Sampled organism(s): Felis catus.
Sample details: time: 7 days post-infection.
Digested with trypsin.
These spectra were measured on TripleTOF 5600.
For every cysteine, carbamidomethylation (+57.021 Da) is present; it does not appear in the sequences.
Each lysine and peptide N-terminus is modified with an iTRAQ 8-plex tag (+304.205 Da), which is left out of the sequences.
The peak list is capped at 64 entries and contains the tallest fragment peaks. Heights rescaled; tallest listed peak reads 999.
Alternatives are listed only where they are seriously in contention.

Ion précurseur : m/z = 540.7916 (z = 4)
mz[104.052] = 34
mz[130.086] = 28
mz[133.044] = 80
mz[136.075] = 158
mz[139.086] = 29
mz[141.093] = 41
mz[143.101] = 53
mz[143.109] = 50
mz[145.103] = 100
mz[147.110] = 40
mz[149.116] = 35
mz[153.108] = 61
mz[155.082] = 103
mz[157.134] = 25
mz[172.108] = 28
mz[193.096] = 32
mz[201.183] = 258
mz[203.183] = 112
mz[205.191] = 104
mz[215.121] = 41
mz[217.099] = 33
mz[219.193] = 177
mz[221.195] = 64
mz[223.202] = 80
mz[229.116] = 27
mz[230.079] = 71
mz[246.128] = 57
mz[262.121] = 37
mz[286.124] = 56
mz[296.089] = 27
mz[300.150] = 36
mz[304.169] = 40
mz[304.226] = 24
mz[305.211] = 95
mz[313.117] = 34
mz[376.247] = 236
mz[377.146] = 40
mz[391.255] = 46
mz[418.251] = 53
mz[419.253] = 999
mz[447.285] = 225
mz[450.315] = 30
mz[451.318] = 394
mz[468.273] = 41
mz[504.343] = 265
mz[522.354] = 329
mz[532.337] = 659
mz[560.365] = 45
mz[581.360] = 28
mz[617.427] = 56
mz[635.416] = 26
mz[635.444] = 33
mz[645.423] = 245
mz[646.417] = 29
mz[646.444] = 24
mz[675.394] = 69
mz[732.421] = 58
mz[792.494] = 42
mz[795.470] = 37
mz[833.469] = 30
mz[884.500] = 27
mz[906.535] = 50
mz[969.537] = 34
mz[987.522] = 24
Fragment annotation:
451.318  y_1 +K
522.354  y_2 +A
635.444  y_3 +L
795.470  y_4 +C
419.253  b_1 +N
532.337  b_2 +L
645.423  b_3 +L
792.494  b_4 +F
906.535  b_5 +N
391.255  a_1
504.343  a_2
617.427  a_3
230.079  internal ND
262.121  internal FN
377.146  internal FND
133.044  Imm-C(cam)
305.211  whole tag
Hits:
* NLLFNDNTECLAK - 99%
Formula: C80[13C]14H154N24[15N]2O29S; Theoretical neutral mass: 2159.1506 Da; Cleavages seen: 9 of 12; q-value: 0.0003; Species: Felis catus; Measured neutral mass: 2159.137 Da; Order not fixed by the main ion series: D6-E9